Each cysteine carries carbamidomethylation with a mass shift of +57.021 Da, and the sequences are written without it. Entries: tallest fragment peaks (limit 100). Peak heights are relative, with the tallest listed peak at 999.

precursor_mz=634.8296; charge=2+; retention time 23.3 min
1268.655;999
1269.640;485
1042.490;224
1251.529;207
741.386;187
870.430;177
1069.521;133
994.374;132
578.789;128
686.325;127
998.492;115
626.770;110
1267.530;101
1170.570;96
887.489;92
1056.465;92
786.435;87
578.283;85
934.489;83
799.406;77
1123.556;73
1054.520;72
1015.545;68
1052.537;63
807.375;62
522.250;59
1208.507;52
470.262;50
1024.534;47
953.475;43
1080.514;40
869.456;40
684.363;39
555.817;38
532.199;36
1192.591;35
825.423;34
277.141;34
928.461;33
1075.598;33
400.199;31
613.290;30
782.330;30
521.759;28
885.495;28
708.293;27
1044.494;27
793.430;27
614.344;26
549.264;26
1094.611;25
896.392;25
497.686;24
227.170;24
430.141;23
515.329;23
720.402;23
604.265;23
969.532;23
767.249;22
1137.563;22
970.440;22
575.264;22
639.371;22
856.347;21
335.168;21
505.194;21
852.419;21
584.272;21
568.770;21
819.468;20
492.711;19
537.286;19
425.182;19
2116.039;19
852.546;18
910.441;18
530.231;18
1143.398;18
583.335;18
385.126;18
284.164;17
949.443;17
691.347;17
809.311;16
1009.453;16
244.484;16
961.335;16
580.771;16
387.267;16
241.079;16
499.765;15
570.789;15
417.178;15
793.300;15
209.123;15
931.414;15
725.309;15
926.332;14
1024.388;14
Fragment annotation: {"y3": 335.168, "y5": 549.264, "y6": 686.325, "y7": 799.406, "y8": 928.461, "y9": 1042.490, "y9++": 521.759, "y10++": 578.283, "b2": 227.170, "b4": 470.262, "b5": 583.335, "b6": 720.402, "b7": 819.468, "b8": 934.489, "y8-H2O": 910.441, "y10-H2O": 1137.563, "p": 1268.655}
Rank 1: ILNEIHVDMGK (0.90)
Formula: C55H93N15O17S; Calculated monoisotopic mass: 1267.6595 Da; Precursor error: -11.7 ppm; Matched intensity: 32%; Bond coverage: 8 of 10; Source protein: Glycogen debranching enzyme (PDIGIT_LOCUS14894, A0A9W4UTS3); Residues: 752-762; Species: Periconia digitata; Neutral mass: 1267.645 Da; Order taken from the database: M9-K11

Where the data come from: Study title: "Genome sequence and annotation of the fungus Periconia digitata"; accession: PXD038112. Sample source (organism): Periconia digitata. The sample: strain: Y3 (CNCM I-4278); material: mycelium. Digestion was done with trypsin. The instrument was timsTOF Pro.